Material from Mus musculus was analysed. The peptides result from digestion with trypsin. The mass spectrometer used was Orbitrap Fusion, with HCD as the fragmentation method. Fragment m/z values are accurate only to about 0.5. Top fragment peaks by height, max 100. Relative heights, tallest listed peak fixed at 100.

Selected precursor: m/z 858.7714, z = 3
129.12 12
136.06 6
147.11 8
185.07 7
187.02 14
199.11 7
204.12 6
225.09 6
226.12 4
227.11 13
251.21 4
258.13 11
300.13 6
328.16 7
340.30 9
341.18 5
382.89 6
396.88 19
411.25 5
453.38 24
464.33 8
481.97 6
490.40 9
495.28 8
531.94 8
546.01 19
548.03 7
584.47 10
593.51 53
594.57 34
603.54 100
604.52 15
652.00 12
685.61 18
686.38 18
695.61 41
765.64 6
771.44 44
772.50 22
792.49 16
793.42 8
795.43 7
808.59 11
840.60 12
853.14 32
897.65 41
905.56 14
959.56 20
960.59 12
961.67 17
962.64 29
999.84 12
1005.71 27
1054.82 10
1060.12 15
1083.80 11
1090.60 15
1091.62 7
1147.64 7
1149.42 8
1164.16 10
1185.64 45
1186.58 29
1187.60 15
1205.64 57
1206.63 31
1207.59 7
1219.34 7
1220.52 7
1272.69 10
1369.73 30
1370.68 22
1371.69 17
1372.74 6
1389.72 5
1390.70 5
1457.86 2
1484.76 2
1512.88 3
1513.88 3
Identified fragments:
147.11,y1 +K
464.33,y4 +CTL
771.44,y7 +PPI
959.56,y9 +TS
1185.64,y11 +PE
593.51,y11^2
1272.69,y12 +S
1369.73,y13 +P
685.61,y13^2
1484.76,y14 +D
1219.34,y23^2
225.09,b2 +HS
495.28,b4 +RN
340.30,b6^2 +PS
792.49,b7 +L
396.88,b7^2
905.56,b8 +L
453.38,b8^2
962.64,b9 +G
481.97,b9^2
1090.60,b10 +Q
546.01,b10^2
1205.64,b11 +D
603.54,b11^2
652.00,b12^2 +P
1389.72,b13 +S
695.61,b13^2
808.59,b15^2 +PE
999.84,b19^2
129.12,y1-H2O
840.60,y8-H2O
686.38,b13-H2O^2
853.14,precursor-H2O^3
772.50,y7 isotope
793.42,b7 isotope
960.59,y9 isotope
1091.62,b10 isotope
1186.58,y11 isotope
1206.63,b11 isotope
1370.68,y13 isotope
1390.70,b13 isotope
Best match: HSRNPSLLGQDPSPETSPPICTLK (0.99)
Mods: none | Chemical formula: C110H180N32O37S | Monoisotopic mass: 2573.2908 Da | Explained intensity: 68% | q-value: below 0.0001 | Protein match: DENN domain-containing protein 2B (Dennd2b, Q924W7) | Protein positions: 71-94 | Stretches of unproven order: R3-N4, P5-S6, P14-E15, T16-S17, C21-L23